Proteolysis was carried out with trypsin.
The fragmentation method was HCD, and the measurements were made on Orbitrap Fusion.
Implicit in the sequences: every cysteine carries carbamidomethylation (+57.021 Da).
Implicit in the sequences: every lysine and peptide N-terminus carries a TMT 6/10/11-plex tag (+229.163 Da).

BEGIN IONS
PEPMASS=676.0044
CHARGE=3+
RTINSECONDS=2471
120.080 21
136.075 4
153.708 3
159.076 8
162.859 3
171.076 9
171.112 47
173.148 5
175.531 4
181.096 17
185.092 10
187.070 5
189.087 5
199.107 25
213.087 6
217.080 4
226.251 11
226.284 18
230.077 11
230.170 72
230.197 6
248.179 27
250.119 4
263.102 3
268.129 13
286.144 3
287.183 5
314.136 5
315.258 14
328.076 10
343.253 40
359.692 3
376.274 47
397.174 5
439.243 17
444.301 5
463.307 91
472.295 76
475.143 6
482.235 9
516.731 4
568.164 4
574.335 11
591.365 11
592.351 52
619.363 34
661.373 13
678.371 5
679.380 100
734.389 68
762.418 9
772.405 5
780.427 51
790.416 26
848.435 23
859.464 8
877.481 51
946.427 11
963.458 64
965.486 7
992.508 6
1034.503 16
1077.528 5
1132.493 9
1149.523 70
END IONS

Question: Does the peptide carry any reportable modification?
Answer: No modifications to list.

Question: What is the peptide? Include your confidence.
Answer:
- IEFDNDADPTSESK (99%)

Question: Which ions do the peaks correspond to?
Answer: 120.080 [immonium F], 159.076 [DA-CO internal], 171.076 [TS-H2O internal], 171.112 [PT-CO internal], 181.096 [PT-H2O internal], 185.092 [DP-CO internal], 187.070 [DA internal], 189.087 [TS internal], 199.107 [PT internal], 213.087 [DP internal], 217.080 [SE internal], 230.077 [DN internal], 230.170 [tag ion], 263.102 [FD internal], 314.136 [DPT internal], 315.258 [a1], 343.253 [b1], 376.274 [y1], 439.243 [y6++], 444.301 [a2], 463.307 [y2], 472.295 [b2], 574.335 [y3-H2O], 591.365 [a3], 592.351 [y3], 619.363 [b3], 661.373 [y4-H2O], 679.380 [y4], 734.389 [b4], 762.418 [y5-H2O], 780.427 [y5], 848.435 [b5], 859.464 [y6-H2O], 877.481 [y6], 946.427 [b6-NH3], 963.458 [b6], 992.508 [y7], 1034.503 [b7], 1132.493 [b8-NH3], 1149.523 [b8]